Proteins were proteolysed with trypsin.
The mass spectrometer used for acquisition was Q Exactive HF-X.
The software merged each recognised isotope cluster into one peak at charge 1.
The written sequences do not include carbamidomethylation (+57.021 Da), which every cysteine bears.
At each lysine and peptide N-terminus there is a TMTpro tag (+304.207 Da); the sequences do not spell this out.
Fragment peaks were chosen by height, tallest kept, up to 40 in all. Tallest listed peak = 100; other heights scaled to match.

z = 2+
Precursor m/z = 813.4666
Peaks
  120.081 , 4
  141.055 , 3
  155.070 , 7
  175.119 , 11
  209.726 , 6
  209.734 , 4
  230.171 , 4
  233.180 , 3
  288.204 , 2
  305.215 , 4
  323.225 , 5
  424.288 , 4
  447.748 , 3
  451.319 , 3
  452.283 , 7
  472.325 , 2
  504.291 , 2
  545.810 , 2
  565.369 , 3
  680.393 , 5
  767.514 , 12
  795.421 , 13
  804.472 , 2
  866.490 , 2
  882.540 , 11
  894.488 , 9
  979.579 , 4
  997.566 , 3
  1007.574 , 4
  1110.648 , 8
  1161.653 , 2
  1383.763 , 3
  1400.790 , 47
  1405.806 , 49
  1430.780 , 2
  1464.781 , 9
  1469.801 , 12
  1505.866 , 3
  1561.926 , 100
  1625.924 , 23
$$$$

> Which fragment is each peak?
Imm-F (120.081) | y1 (175.119) | y2 (288.204) | intact tag (305.215) | a1 (424.288) | b1 (452.283) | y4 (472.325) | b2 (565.369) | b3 (680.393) | y7-CH4SO (767.514) | b4 (795.421) | a5 (866.490) | y8-CH4SO (882.540) | b5 (894.488) | a6 (979.579) | y9-CH4SO (997.566) | b6 (1007.574) | y10-CH4SO (1110.648) | b8-CH4SO (1161.653) | parent (1625.924)

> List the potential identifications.
FIDDVIM[Oxidation]AILR (prob. 0.99)

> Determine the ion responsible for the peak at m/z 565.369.
m/z 565.369 is b2: the first 2 residues (FI), charge 1+.

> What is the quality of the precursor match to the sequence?
Against the calculated m/z of 813.4664, the error is +0.2 ppm.

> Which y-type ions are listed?
y1, y2 and y4.